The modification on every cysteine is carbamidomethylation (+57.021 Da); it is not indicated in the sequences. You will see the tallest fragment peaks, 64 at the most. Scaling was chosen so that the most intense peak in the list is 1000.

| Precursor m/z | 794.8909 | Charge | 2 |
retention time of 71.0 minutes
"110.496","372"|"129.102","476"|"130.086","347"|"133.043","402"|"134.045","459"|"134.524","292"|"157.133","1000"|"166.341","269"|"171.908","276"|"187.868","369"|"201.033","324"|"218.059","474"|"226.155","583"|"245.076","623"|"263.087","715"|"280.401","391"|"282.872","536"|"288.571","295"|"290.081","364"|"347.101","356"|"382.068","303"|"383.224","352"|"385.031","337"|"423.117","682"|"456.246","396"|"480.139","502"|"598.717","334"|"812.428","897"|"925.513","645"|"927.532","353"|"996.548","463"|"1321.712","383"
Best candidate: AIPKPVTSAMIGCED [0.90]
Monoisotopic mass: 1587.7637 Da | Backbone bonds with an ion: 5 of 14 | Protein match: Hemopexin (hpxb, A0A671UBA2) | Protein's organism: Sparus aurata | Neutral mass: 1587.767 Da | Stretches of unproven order: A1-M10
Assigned peaks:
"110.496","372" [?]|"129.102","476" [?]|"130.086","347" [?]|"133.043","402" [immonium C(cam)]|"134.045","459" [y1+]|"134.524","292" [?]|"157.133","1000" [a2+]|"166.341","269" [?]|"171.908","276" [?]|"187.868","369" [?]|"201.033","324" [?]|"218.059","474" [?]|"226.155","583" [?]|"245.076","623" [y2-H2O+]|"263.087","715" [y2+]|"280.401","391" [?]|"282.872","536" [?]|"288.571","295" [?]|"290.081","364" [?]|"347.101","356" [int. GCE]|"382.068","303" [?]|"383.224","352" [?]|"385.031","337" [?]|"423.117","682" [y3+]|"456.246","396" [int. PVTSA]|"480.139","502" [y4+]|"598.717","334" [?]|"812.428","897" [?]|"925.513","645" [?]|"927.532","353" [?]|"996.548","463" [b10+]|"1321.712","383" [?]

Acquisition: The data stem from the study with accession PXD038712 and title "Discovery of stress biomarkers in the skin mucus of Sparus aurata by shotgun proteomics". Species: Sparus aurata. Recorded for this sample: material: skin mucus; treatment: hypoxia. Cleavage enzyme: trypsin. Run on Q Exactive.